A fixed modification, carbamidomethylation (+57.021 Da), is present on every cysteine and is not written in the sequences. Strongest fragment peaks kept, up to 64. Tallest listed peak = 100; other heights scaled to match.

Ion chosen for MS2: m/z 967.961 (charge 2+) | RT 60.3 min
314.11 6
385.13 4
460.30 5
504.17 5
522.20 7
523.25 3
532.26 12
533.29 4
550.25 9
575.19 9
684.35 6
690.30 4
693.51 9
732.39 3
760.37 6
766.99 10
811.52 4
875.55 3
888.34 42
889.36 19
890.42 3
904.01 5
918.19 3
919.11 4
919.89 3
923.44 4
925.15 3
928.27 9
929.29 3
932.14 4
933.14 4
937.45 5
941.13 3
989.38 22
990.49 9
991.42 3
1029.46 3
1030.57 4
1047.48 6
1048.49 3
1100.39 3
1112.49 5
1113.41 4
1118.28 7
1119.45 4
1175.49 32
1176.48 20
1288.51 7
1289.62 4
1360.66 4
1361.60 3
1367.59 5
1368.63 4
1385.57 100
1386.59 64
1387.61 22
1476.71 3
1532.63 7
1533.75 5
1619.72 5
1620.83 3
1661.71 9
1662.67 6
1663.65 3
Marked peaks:
y_4 460.30
y_5 575.19
y_6 690.30
y_8 888.34
y_9 989.38
y_11 1175.49
y_12 1288.51
y_13 1385.57
y_13(2+) 693.51
y_14 1532.63
y_14(2+) 766.99
y_15 1619.72
b_5 550.25
b_7 760.37
b_10 1047.48
b_13 1360.66
b_16 1661.71
y_10-18 1100.39
y_13-18 1367.59
b_4-18 385.13
b_5-18 532.26
b_9-18 928.27
b_10-18 1029.46
a_5 522.20
a_7 732.39
b_5-18 isotope 533.29
y_8 isotope 889.36
b_9-18 isotope 929.29
y_9 isotope 990.49
b_10 isotope 1048.49
y_11 isotope 1176.48
y_12 isotope 1289.62
b_13 isotope 1361.60
y_13 isotope 1386.59
y_14 isotope 1533.75
y_15 isotope 1620.83
b_16 isotope 1662.67
Peptide: APFSFPIGETPTDDADVR
Probability: 99%
Modified residues: none; Calculated mass: 1933.9058 Da; Explained intensity: 79%; Protein match: C2 domain-containing protein (TCDM_11424, V5B4V3); Taxon: Trypanosoma cruzi; Precursor neutral mass: 1933.907 Da; Residues whose order the peaks leave open: A1-F3, G8-E9, P11-T12, A15-D16, V17-R18

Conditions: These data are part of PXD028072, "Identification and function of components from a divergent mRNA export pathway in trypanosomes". The origin of the sample is Trypanosoma cruzi Dm28c. Experimental condition: strain: Dm28c; genotype: wild type. Proteins were cut into peptides with trypsin. The mass spectrometer used for acquisition was LTQ Orbitrap XL ETD. The fragment scans are low resolution (about ±0.5 m/z).